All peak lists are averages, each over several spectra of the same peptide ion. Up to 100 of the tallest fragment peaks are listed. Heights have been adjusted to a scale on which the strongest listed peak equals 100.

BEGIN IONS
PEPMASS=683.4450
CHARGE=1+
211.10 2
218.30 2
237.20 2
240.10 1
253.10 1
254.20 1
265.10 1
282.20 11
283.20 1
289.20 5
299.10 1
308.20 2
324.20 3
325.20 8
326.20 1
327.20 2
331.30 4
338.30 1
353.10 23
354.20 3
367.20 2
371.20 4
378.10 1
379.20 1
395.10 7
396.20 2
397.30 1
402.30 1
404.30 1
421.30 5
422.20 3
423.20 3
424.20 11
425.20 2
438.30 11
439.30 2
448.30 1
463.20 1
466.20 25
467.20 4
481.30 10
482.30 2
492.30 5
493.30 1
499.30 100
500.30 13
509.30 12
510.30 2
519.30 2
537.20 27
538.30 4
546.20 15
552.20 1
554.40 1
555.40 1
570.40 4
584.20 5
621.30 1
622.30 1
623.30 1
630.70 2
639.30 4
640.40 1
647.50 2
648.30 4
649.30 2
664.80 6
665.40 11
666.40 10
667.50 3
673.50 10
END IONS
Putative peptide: LAPIAAK
Conf.: 55%
Other possibilities: IAPAIAK, probability 30%
Different peptides fit this precursor.
Marked peaks (top candidate):
m/z 499.30: y5
m/z 537.20: b6
m/z 466.20: b5
m/z 500.30: y5 isotope
m/z 509.30: a6
m/z 282.20: b3
m/z 665.40: p-H2O
m/z 438.30: a5
m/z 467.20: b5 isotope
m/z 538.30: b6 isotope

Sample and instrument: Organism: Escherichia coli. MS2 fragmentation method: CID. MS2 resolution: low (0.5 m/z tolerance).